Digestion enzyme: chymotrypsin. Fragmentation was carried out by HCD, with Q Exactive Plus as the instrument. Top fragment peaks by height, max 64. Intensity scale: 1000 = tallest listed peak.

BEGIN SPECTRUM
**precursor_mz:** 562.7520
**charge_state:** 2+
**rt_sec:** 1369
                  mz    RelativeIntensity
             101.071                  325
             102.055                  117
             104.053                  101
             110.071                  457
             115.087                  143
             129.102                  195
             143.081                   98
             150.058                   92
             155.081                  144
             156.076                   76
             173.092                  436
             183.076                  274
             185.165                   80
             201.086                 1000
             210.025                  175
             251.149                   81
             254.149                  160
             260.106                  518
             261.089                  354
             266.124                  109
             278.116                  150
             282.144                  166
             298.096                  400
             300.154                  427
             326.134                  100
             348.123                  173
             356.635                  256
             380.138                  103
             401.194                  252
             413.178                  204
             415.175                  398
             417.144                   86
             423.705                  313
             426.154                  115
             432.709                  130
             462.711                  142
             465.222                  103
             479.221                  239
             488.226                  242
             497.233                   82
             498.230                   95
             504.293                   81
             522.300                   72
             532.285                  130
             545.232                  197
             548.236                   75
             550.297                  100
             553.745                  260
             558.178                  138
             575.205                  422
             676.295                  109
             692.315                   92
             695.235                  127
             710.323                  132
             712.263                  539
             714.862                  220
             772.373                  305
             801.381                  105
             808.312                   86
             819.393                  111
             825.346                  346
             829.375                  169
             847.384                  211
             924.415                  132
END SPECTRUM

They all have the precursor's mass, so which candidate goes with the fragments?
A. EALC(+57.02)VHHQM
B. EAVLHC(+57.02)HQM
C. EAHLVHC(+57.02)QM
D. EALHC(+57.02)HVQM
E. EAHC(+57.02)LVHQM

Answer: B

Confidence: confident, 99%
Peak identities:
101.071 → imm(Q)
102.055 → a1
104.053 → imm(M)
110.071 → imm(H)
150.058 → y1
173.092 → a2
183.076 → b2-H2O
201.086 → b2
251.149 → internal-LH
260.106 → y2-H2O
261.089 → y2-NH3
266.124 → internal-HQ
278.116 → y2
282.144 → b3-H2O
298.096 → internal-HC(+57.02)
300.154 → b3
348.123 → y5-NH3^2
356.635 → y5^2
413.178 → y6^2
415.175 → y3
426.154 → internal-C(+57.02)HQ
462.711 → y7^2
479.221 → b8-H2O^2
488.226 → b8^2
498.230 → y8^2
522.300 → a5
532.285 → b5-H2O
548.236 → internal-LHC(+57.02)H
550.297 → b5
553.745 → precursor-H2O^2
558.178 → y4-NH3
575.205 → y4
692.315 → b6-H2O
695.235 → y5-NH3
710.323 → b6
712.263 → y5
819.393 → a7
825.346 → y6
829.375 → b7-H2O
847.384 → b7
924.415 → y7